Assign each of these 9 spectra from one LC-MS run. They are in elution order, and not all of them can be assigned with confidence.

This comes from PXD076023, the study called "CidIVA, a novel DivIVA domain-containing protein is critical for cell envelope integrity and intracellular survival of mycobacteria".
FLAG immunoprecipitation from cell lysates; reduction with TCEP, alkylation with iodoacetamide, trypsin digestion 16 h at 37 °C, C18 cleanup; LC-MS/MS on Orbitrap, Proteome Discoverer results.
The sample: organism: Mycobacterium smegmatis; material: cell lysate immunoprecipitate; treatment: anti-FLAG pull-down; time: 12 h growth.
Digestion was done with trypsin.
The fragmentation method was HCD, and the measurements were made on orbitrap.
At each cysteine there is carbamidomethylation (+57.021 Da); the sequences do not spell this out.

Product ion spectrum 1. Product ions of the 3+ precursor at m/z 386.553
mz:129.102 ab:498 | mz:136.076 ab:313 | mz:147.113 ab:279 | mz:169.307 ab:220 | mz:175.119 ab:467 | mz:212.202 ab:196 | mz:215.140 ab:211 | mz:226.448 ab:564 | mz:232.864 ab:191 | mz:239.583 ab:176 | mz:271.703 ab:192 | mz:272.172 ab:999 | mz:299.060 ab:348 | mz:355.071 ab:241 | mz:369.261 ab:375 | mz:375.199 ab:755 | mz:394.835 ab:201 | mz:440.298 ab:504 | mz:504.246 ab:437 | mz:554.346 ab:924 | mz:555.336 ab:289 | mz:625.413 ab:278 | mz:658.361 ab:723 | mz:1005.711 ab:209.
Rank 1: RLVANVEGGNK picked at isotope +1 0.99
Monoisotopic mass: 1155.6360 Da
Neutral mass: 1156.637 Da (M+1 peak)
Order not shown by the fragments: R1-V3, G8-N10
Marked peaks:
y1 147.113
y4 375.199
y5 504.246
b3 369.261
b4 440.298
b5 554.346
y1-H2O 129.102

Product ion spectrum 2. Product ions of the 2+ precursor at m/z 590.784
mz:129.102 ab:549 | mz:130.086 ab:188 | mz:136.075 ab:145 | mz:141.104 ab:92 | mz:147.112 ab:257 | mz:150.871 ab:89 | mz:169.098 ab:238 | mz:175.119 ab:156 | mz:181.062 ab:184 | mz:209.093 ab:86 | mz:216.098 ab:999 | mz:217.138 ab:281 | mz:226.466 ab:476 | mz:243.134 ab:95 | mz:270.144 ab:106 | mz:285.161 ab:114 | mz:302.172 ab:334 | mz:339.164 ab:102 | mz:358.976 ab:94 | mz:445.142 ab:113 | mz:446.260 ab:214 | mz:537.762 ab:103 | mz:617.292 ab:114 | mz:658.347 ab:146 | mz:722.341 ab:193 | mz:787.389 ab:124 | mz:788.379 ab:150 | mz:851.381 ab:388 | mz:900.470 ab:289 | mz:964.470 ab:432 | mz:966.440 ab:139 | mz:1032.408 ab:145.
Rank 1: SQIEEM[Oxidation]GIEK picked at isotope +1 0.99
Monoisotopic mass: 1178.5489 Da
Neutral mass: 1179.553 Da (M+1 peak)
Order not shown by the fragments: S1-Q2, E5-M6, G7-E9
Marked peaks:
y1 147.112
y4 446.260
y6 722.341
y7 851.381
y8 964.470
b2 216.098
y1-H2O 129.102
y1-NH3 130.086
y7-CH4SO 787.389
y8-CH4SO 900.470
y9-H2O^2 537.762

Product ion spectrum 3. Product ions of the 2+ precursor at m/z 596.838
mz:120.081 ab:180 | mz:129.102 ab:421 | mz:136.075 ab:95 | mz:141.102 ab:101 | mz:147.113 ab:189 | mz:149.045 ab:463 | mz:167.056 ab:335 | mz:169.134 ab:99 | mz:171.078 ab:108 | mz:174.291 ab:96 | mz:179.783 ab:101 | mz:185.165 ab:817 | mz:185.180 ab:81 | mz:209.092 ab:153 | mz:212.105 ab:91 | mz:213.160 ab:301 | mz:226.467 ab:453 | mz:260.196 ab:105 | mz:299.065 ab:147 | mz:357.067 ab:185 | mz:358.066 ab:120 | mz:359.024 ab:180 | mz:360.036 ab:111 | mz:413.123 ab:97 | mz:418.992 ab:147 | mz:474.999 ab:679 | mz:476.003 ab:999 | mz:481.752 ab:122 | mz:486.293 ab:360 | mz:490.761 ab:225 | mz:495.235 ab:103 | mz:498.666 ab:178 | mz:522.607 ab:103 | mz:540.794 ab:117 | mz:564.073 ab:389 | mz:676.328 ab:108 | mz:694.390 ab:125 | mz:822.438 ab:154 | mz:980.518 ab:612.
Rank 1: LVGTQAHPELK 0.99
Monoisotopic mass: 1191.6612 Da
Neutral mass: 1191.661 Da
Order not shown by the fragments: L1-V2, G3-T4, A6-H7, P8-E9
Marked peaks:
y1 147.113
y2 260.196
y4 486.293
y6 694.390
y7 822.438
y9 980.518
y9^2 490.761
b2 213.160
y1-H2O 129.102
y9-H2O^2 481.752
a2 185.165

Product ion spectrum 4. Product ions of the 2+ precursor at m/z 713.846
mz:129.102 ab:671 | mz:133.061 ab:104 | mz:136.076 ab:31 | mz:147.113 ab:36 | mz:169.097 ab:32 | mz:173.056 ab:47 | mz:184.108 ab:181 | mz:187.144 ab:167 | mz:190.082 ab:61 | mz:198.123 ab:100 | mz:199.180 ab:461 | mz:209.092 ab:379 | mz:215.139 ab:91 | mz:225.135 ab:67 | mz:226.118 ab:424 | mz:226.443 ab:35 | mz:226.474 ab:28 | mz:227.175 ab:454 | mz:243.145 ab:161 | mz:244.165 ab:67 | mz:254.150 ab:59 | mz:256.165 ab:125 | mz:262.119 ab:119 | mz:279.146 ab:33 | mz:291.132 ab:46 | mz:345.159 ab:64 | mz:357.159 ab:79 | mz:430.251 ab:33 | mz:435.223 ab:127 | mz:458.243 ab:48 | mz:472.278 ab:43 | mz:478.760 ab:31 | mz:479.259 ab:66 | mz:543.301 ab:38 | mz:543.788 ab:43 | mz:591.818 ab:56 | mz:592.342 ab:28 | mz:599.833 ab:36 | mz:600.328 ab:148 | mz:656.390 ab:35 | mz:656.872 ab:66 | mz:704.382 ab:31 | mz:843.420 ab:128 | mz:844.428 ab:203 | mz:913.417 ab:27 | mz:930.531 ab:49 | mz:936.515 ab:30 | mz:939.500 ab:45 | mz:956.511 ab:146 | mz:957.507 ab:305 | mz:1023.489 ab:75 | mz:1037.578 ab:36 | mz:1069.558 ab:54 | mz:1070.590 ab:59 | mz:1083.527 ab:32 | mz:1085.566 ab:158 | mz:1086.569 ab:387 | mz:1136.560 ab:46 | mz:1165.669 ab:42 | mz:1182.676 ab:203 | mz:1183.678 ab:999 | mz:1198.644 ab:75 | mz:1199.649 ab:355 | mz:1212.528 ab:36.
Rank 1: TLEAVADHGEITGN 0.30
Neutral mass: 1425.677 Da
Marked peaks:
y1 133.061
y2 190.082
y3 291.132
y9 913.417
y11 1083.527
y12 1212.528
b2 215.139
b10 1023.489
b11 1136.560
y2-NH3 173.056
a2 187.144

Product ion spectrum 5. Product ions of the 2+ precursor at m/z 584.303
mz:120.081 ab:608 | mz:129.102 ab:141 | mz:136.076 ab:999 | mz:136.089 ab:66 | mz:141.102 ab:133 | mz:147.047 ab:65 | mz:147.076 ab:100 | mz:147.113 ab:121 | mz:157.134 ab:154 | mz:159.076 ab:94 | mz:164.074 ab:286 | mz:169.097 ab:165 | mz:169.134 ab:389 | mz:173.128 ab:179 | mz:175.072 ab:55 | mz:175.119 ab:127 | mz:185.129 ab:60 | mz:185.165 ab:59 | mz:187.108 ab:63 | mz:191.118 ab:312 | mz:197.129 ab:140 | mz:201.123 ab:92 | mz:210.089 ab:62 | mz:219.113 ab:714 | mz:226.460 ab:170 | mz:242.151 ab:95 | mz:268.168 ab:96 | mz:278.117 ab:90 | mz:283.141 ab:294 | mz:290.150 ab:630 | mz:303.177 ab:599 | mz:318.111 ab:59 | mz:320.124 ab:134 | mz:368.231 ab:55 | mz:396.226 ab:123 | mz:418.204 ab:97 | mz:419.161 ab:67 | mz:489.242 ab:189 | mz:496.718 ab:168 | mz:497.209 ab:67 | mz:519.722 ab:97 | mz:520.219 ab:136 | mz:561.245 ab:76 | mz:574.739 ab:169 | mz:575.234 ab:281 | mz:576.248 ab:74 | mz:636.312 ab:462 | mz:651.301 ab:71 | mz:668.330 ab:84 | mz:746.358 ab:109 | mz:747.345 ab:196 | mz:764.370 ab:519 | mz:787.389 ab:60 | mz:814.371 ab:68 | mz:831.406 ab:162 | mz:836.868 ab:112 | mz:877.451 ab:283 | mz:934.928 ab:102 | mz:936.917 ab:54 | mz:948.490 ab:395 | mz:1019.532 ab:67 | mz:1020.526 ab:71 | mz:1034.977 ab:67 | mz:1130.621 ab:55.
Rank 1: FAALQFADQR picked at isotope +1 0.99
Monoisotopic mass: 1165.5880 Da
Neutral mass: 1166.591 Da (M+1 peak)
Order not shown by the fragments: none
Marked peaks:
y1 175.119
y2 303.177
y3 418.204
y4 489.242
y5 636.312
y6 764.370
y7 877.451
y8 948.490
y9 1019.532
b2 219.113
b3 290.150
y6-H2O 746.358
y6-NH3 747.345
a2 191.118
internal AL-CO 157.134
internal AL 185.129
internal LQ 242.151
Imm-F 120.081

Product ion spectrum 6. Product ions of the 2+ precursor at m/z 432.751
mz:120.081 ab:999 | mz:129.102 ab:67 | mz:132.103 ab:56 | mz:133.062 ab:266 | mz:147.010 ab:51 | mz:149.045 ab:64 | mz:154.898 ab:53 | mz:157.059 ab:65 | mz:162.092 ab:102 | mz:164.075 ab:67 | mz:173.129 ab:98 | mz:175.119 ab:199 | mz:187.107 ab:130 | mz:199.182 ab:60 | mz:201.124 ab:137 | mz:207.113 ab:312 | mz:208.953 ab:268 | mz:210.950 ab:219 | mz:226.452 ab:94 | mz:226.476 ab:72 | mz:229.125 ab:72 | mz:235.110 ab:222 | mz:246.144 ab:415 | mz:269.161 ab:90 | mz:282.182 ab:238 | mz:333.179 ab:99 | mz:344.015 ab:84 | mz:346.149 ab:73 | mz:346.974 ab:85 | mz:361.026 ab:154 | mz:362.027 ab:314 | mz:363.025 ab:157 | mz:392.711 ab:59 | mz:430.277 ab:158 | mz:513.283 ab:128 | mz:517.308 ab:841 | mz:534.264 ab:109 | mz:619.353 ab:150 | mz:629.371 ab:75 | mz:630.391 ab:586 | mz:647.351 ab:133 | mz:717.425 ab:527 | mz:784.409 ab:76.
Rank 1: FSISALAR 0.99
Monoisotopic mass: 863.4865 Da
Neutral mass: 863.487 Da
Order not shown by the fragments: A5-A7
Marked peaks:
y1 175.119
y4 430.277
y5 517.308
y6 630.391
y7 717.425
b2 235.110
a2 207.113
internal SI-CO 173.129
internal SI 201.124
Imm-F 120.081

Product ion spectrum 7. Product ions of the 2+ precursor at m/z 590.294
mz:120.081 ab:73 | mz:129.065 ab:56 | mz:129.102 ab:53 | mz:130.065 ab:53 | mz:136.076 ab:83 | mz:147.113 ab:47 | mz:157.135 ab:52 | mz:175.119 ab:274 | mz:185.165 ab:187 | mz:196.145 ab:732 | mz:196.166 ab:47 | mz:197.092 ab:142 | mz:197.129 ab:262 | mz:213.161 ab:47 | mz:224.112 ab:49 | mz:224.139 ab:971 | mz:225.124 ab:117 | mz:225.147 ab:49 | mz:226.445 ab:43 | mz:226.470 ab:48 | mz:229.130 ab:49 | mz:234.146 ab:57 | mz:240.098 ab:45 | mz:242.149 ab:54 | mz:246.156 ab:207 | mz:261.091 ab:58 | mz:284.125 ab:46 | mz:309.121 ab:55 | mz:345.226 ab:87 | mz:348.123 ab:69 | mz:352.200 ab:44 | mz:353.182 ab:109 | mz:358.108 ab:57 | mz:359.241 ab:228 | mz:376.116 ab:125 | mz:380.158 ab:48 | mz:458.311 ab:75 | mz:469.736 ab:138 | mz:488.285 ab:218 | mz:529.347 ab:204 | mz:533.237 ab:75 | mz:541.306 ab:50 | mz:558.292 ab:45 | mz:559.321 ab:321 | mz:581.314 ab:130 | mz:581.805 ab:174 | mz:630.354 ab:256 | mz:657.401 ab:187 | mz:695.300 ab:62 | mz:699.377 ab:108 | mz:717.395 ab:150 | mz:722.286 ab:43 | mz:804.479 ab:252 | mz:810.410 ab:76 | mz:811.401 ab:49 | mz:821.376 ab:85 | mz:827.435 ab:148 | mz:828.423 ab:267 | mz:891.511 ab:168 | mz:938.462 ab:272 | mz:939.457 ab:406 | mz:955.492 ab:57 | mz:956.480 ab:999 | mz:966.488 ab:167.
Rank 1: [Formyl]-MESFQALVAR 0.90
Monoisotopic mass: 1178.5754 Da
Neutral mass: 1178.573 Da
Order not shown by the fragments: M1-E2
Marked peaks:
y1 175.119
y2 246.156
y3 345.226
y4 458.311
y5 529.347
y6 657.401
y7 804.479
y8 891.511
b3 376.116
b6 722.286
y2-NH3 229.130
b3-H2O 358.108
a2 261.091
a3 348.123
Imm-F 120.081

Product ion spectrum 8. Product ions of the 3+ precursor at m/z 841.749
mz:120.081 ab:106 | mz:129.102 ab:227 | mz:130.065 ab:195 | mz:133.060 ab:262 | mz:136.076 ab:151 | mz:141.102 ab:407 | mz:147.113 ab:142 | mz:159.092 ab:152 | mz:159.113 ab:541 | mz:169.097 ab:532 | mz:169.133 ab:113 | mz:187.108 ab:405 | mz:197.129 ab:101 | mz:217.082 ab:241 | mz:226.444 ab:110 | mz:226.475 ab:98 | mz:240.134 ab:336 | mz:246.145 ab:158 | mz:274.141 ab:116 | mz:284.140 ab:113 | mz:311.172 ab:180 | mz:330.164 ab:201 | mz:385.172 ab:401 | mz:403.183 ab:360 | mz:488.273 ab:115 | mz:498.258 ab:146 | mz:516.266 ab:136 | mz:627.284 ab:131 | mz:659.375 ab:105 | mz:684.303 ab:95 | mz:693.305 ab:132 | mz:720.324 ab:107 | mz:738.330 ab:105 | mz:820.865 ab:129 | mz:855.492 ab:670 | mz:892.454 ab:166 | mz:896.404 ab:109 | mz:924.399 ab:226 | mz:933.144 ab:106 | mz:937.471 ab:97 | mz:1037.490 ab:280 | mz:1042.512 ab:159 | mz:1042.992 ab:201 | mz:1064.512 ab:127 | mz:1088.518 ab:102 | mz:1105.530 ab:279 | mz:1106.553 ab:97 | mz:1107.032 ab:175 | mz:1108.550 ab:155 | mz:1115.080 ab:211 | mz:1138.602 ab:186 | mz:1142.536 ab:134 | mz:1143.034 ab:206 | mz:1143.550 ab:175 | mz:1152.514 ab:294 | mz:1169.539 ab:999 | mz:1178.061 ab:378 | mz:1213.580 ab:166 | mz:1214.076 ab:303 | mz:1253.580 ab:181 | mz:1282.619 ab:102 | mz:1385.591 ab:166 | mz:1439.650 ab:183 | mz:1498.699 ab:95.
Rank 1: PAAAEWDEREETPWPVIQEAAK 0.90
Monoisotopic mass: 2522.2078 Da
Neutral mass: 2522.225 Da
Order not shown by the fragments: W6-T12, P13-W14, P15-V16, I17-A21
Marked peaks:
y1 147.113
y6 659.375
y8 855.492
y17^2 1042.512
y18^2 1107.032
y19^2 1142.536
y20^2 1178.061
y21^2 1213.580
b2 169.097
b3 240.134
b4 311.172
b12 1385.591
b12^2 693.305
y1-H2O 129.102
y20-NH3^2 1169.539
b12-H2O^2 684.303
b16-NH3^2 924.399
a2 141.102
Imm-W 159.092
y19^2 13C 1143.034
y21^2 13C 1214.076

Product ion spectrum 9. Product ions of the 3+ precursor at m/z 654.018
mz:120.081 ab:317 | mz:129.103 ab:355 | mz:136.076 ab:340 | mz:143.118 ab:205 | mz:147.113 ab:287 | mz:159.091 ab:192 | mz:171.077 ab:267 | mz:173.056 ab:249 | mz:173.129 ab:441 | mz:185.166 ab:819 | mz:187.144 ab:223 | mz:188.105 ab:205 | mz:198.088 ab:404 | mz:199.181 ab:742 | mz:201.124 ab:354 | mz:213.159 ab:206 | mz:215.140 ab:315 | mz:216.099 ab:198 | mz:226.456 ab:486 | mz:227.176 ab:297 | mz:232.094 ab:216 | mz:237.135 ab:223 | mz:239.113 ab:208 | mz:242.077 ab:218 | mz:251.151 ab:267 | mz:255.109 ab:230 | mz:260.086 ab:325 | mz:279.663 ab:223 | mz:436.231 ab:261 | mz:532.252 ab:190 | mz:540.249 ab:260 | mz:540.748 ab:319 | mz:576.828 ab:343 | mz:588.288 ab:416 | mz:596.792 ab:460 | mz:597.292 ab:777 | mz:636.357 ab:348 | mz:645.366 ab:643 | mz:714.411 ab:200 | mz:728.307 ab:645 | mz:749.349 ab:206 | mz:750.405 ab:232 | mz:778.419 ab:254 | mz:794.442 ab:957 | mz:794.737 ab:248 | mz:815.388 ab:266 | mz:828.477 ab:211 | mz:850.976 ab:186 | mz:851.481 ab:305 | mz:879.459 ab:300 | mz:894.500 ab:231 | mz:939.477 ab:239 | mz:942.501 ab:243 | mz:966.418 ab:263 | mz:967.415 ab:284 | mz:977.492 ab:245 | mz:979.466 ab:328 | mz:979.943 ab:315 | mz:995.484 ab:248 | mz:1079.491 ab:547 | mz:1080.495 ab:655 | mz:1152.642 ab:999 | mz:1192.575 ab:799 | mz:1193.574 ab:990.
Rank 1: N[Deamidated]GSLAQVHPIDLGVHVFR 0.75
Neutral mass: 1959.032 Da
Marked peaks:
y4^2 279.663
y6 714.411
y8 942.501
y10 1152.642
y10^2 576.828
y11^2 645.366
y14^2 794.442
y15^2 850.976
y16^2 894.500
b2 173.056
b3 260.086
y11-H2O^2 636.357
y13-NH3^2 750.405
b3-H2O 242.077
a3 232.094
internal AQVH 436.231
Imm-F 120.081
y15^2 13C 851.481